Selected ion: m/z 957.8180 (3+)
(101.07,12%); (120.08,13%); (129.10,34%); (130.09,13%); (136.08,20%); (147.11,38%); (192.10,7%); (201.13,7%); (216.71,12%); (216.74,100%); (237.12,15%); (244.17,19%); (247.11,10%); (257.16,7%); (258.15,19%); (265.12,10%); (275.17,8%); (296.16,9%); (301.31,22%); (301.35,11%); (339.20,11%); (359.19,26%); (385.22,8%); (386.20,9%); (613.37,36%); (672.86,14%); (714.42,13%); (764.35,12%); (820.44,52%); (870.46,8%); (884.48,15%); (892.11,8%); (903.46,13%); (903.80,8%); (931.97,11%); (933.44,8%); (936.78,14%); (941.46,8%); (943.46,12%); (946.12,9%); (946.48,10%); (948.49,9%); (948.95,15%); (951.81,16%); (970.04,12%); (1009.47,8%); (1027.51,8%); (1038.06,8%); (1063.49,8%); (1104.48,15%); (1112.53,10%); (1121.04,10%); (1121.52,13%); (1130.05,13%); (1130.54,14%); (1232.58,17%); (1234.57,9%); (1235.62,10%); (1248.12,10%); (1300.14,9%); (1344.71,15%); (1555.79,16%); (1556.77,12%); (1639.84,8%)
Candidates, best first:
- YTLCSDNHGIKPPTPEQYLTPLQQK	90%
Theoretical neutral mass: 2870.4273 Da
Precursor neutral mass: 2870.432 Da
Order not shown by the fragments: L3-N7, H8-I10, P12-T14, P15-Q17, Y18-L19, P21-Q23
Annotated peaks:
(101.07,12%) = Imm-Q; (120.08,13%) = n/a; (129.10,34%) = y1-18; (130.09,13%) = y1-17; (136.08,20%) = Imm-Y; (147.11,38%) = y1; (192.10,7%) = n/a; (201.13,7%) = n/a; (216.71,12%) = n/a; (216.74,100%) = n/a; (237.12,15%) = a2; (244.17,19%) = n/a; (247.11,10%) = b2-18; (257.16,7%) = y2-18; (258.15,19%) = y2-17; (265.12,10%) = b2; (275.17,8%) = y2; (296.16,9%) = internal PPT; (301.31,22%) = n/a; (301.35,11%) = n/a; (339.20,11%) = internal PLQ; (359.19,26%) = n/a; (385.22,8%) = y3-18; (386.20,9%) = y3-17; (613.37,36%) = y5; (672.86,14%) = y11^2; (714.42,13%) = y6; (764.35,12%) = b14^2; (820.44,52%) = y14^2; (870.46,8%) = n/a; (884.48,15%) = y15^2; (892.11,8%) = n/a; (903.46,13%) = y24^3; (903.80,8%) = n/a; (931.97,11%) = n/a; (933.44,8%) = n/a; (936.78,14%) = n/a; (941.46,8%) = b17^2; (943.46,12%) = n/a; (946.12,9%) = n/a; (946.48,10%) = n/a; (948.49,9%) = n/a; (948.95,15%) = n/a; (951.81,16%) = precursor-18^3; (970.04,12%) = n/a; (1009.47,8%) = n/a; (1027.51,8%) = n/a; (1038.06,8%) = y18^2; (1063.49,8%) = n/a; (1104.48,15%) = b10; (1112.53,10%) = n/a; (1121.04,10%) = b20-18^2; (1121.52,13%) = b20-17^2; (1130.05,13%) = b20^2; (1130.54,14%) = n/a; (1232.58,17%) = b11; (1234.57,9%) = n/a; (1235.62,10%) = n/a; (1248.12,10%) = n/a; (1300.14,9%) = n/a; (1344.71,15%) = y11; (1555.79,16%) = n/a; (1556.77,12%) = n/a; (1639.84,8%) = y14

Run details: Species of origin: Mus musculus. Sample details: strain: C57BL/10J; extract: SDS lysate, MED FASP LysC and trypsin digest. Proteins were digested with trypsin. Instrument: Q Exactive HF, HCD.